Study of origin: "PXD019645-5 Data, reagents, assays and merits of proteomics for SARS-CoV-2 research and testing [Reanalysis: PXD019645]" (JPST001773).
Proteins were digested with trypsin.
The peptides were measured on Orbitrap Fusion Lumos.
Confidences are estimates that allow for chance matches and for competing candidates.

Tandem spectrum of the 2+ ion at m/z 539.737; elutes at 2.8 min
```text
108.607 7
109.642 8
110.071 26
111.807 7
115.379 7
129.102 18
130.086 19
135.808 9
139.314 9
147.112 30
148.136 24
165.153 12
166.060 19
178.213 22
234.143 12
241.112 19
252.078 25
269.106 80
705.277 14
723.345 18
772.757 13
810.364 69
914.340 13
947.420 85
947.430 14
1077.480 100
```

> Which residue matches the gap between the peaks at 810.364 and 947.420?
Subtraction gives 137.056, which matches the residue mass of histidine (H) (137.059).

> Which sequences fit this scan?
MHSC(+57.02)SSLEK [secure, 99%]

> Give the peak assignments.
y1 147.112; y7 810.364; y8 947.420; b2 269.106; y1-H2O 129.102; y1-NH3 130.086; b8-H2O 914.340; a2 241.112; imm(H) 110.071